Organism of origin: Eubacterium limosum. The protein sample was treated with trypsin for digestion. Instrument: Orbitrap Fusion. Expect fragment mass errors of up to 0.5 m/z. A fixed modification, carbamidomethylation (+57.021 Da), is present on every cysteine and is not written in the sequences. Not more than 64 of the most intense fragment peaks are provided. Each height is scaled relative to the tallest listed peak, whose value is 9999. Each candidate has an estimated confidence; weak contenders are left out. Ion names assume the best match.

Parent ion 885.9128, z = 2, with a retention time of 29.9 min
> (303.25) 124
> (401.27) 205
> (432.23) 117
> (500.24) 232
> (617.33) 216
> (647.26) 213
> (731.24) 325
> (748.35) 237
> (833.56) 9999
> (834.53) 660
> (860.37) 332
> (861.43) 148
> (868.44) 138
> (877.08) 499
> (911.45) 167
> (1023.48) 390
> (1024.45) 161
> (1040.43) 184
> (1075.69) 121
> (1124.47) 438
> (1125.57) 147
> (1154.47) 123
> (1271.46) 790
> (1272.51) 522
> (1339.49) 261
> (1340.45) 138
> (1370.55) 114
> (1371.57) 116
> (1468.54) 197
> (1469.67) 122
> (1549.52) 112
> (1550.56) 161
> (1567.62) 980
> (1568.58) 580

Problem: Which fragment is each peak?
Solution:
mz,ion
1567.62,b14
1271.46,y11
1568.58,b14 13C
1272.51,y11 13C
877.08,p-H2O 2+
1124.47,y10
1023.48,y9
860.37,y8
731.24,y7
1339.49,b12
748.35,b7
500.24,b5
617.33,y6
647.26,b6
401.27,b4
1468.54,b13
1040.43,b9
911.45,b8
1024.45,y9 13C
861.43,y8 13C
1125.57,y10 13C
1340.45,b12 13C
303.25,y3
1154.47,b10
1469.67,b13 13C
432.23,y4

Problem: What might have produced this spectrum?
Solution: DVDAVFTYENGQEVGK
Confidence in the match: almost certain, 99%
Alternative assignments: none found